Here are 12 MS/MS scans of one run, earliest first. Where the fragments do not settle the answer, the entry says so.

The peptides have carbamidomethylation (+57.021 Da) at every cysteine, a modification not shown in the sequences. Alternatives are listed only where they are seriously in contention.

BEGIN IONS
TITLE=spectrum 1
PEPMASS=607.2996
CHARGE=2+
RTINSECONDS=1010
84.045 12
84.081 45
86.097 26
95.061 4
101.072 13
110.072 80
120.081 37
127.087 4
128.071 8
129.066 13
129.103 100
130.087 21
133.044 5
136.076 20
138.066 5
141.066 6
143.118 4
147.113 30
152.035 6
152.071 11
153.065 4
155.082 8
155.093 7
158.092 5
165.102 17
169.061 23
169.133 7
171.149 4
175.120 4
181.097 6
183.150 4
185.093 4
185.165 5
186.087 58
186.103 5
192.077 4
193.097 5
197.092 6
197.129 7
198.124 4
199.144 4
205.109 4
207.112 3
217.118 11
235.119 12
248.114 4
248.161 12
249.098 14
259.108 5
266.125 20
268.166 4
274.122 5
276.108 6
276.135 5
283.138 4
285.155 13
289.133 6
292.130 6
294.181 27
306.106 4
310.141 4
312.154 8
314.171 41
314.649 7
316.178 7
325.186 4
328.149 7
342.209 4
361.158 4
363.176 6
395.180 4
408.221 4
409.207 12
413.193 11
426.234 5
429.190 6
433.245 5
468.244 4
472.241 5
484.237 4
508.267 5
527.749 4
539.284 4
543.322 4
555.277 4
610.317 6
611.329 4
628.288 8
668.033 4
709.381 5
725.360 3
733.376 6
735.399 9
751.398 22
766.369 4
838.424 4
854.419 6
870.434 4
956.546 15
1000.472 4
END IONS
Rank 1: unidentified
Precursor neutral mass: 1212.585 Da

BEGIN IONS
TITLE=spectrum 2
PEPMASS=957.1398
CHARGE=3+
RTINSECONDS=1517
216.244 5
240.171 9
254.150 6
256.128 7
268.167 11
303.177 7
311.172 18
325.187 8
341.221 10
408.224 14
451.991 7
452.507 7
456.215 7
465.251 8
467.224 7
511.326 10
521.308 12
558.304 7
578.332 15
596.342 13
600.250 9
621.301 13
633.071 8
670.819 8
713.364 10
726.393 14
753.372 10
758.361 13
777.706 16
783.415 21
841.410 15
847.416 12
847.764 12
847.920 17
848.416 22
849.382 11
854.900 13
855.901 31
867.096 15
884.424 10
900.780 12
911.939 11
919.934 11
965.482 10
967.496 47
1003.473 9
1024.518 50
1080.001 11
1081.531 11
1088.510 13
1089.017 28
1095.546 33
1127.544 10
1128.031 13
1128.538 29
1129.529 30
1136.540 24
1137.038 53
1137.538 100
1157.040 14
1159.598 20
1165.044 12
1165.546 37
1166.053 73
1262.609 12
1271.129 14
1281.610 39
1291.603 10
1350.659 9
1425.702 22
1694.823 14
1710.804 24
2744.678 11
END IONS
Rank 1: none found
Precursor neutral mass: 2868.398 Da

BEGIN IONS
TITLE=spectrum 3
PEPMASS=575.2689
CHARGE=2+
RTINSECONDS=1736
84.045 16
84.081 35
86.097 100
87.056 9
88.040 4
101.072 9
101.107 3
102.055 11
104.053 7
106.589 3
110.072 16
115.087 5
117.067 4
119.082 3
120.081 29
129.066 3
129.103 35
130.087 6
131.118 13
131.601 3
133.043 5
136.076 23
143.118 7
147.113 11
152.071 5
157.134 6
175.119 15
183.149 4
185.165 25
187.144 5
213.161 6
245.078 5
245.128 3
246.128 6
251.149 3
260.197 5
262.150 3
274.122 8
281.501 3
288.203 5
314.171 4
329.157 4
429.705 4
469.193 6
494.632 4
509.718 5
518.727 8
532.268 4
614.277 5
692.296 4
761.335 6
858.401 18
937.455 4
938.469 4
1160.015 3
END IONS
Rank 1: unknown
Precursor neutral mass: 1148.523 Da

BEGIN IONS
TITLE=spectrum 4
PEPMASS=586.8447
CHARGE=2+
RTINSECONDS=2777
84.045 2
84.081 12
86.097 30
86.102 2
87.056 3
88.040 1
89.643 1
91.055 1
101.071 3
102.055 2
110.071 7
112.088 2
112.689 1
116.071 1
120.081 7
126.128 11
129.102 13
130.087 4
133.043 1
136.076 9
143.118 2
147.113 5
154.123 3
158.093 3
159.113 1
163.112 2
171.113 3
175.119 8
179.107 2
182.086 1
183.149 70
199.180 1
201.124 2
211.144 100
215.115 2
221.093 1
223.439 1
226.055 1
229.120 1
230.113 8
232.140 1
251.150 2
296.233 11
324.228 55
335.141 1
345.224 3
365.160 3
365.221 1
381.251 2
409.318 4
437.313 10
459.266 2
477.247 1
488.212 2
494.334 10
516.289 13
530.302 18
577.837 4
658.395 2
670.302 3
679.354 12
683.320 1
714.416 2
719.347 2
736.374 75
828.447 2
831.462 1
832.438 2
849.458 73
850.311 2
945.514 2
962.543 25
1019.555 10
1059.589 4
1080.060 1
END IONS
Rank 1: LPLKNTPYAR
Confidence in the match: outside chance, 30%
Runners-up: none of these - favoured, 70%
Precursor neutral mass: 1171.675 Da
Ions assigned: 84.081 [imm(K-NH3)]; 86.097 [imm(L/I)]; 87.056 [imm(N)]; 112.088 [imm(R-NH3)]; 136.076 [imm(Y)]; 158.093 [y1-NH3]; 175.119 [y1]; 183.149 [a2]; 211.144 [b2]; 296.233 [a3]; 324.228 [b3]; 530.302 [y9^2+]; 577.837 [prec-H2O^2+]; 832.438 [y7-NH3]; 849.458 [y7]; 945.514 [y8-NH3]; 962.543 [y8]; 1059.589 [y9]

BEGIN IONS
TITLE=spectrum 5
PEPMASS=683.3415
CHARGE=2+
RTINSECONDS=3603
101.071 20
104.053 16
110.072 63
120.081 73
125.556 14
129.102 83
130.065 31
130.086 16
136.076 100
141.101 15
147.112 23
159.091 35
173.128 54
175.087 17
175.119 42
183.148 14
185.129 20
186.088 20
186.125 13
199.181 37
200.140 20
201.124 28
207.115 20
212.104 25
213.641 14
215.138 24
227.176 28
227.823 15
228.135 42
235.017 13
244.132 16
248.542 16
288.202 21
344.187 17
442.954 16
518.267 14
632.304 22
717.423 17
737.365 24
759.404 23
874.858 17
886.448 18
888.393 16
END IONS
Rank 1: no reliable match
Precursor neutral mass: 1364.668 Da

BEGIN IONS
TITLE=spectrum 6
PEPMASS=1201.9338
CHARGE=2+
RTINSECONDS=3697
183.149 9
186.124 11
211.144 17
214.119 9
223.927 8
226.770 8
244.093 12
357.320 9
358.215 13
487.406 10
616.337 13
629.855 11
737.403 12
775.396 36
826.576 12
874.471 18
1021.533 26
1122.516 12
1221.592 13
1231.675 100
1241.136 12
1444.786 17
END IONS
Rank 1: no confident match
Precursor neutral mass: 2401.853 Da

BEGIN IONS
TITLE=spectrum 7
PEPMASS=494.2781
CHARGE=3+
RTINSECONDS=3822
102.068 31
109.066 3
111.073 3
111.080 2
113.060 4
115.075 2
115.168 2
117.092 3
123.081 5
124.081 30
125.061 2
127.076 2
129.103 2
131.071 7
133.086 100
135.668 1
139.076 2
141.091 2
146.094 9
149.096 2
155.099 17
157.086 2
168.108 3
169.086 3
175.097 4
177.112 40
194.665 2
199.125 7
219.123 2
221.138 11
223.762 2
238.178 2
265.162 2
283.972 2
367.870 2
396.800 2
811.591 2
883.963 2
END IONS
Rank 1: unassigned
Precursor neutral mass: 1479.812 Da

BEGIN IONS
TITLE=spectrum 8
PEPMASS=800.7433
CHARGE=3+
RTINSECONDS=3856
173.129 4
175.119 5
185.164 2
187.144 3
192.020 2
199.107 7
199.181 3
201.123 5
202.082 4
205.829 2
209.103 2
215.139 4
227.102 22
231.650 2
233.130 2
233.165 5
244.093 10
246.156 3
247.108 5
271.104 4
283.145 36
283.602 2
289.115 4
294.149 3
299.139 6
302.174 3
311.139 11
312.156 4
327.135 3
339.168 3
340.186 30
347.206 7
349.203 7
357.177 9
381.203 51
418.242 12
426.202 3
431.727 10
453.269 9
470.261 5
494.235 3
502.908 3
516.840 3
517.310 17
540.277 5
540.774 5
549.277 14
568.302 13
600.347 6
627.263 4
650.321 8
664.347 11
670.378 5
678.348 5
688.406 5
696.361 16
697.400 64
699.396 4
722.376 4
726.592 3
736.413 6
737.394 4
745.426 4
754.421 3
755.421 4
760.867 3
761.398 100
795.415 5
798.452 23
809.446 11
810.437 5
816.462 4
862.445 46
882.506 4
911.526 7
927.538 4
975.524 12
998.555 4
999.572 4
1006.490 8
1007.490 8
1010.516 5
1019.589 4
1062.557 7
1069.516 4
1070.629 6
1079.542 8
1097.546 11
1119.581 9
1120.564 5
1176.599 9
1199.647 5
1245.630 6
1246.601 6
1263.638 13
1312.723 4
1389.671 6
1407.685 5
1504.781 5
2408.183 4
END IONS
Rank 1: unknown
Precursor neutral mass: 2399.208 Da

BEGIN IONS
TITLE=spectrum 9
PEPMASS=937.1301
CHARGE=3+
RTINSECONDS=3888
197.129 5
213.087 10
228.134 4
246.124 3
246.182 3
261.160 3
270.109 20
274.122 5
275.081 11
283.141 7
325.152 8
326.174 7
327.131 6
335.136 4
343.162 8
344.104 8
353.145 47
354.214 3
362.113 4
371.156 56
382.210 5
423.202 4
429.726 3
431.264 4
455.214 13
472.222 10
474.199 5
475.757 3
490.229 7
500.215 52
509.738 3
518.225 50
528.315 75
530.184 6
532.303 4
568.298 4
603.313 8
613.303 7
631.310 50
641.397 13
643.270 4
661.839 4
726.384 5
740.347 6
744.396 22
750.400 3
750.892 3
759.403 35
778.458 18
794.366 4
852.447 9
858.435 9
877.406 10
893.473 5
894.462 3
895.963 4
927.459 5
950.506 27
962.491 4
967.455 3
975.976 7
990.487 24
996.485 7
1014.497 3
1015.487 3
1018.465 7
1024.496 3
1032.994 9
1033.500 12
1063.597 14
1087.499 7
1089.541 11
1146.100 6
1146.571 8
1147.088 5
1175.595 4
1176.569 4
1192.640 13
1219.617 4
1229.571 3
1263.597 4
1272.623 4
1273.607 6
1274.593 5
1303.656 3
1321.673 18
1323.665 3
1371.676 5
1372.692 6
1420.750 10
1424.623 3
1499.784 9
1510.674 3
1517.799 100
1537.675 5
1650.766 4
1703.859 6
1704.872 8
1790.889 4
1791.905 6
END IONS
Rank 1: unidentified
Precursor neutral mass: 2808.368 Da

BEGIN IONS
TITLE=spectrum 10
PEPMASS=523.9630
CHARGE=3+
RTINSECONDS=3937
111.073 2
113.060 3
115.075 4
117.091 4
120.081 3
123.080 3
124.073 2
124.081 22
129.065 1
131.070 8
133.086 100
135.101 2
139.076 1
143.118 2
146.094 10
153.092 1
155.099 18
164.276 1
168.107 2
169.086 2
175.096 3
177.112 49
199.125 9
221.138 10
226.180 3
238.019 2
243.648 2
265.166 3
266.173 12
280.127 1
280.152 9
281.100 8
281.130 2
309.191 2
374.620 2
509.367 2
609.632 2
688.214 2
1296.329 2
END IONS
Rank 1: no confident match
Precursor neutral mass: 1568.867 Da

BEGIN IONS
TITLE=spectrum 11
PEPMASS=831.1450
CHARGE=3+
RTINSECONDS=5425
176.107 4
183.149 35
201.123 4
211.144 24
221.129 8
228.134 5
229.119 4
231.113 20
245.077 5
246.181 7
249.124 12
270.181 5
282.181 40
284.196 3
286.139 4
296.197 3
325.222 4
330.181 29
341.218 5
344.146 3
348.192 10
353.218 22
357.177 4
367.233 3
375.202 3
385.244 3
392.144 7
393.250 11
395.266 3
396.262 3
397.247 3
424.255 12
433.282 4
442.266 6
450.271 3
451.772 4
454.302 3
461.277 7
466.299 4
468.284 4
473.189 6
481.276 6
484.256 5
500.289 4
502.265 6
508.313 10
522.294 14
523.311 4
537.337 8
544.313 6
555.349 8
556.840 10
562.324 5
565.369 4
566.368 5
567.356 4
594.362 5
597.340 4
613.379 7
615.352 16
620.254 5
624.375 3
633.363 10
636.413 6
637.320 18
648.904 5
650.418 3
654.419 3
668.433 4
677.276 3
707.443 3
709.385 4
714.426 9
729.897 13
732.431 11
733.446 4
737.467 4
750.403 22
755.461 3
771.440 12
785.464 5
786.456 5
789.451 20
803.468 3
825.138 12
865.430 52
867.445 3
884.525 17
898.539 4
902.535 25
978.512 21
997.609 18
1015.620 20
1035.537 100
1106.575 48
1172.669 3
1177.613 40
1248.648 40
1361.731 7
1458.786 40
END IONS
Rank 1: none found
Precursor neutral mass: 2490.413 Da

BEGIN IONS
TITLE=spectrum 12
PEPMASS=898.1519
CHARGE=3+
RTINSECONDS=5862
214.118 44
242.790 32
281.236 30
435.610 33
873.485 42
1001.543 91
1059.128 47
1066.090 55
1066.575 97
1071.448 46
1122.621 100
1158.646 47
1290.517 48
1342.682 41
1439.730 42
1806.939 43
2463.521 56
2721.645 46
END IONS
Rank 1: not identified
Precursor neutral mass: 2691.434 Da

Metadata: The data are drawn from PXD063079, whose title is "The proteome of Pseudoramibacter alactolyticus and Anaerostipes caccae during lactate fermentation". Species listed for the study: Anaerostipes caccae and Pseudoramibacter alactolyticus. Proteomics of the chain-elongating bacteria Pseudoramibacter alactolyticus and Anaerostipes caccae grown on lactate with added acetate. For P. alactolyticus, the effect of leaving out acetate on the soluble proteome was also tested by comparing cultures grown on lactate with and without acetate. Mid-exponential cell pellets lysed by bead beating in deoxycholate/B-PER, TCA precipitation, reduction/alkylation, trypsin digestion, C18 tip cleanup; label-free nanoLC-MS/MS on Q Exactive, C18, positive mode, Top10 DDA. Experimental condition: material: cells; time: mid-exponential phase. Cleavage enzyme: trypsin. Setup: Q Exactive, HCD.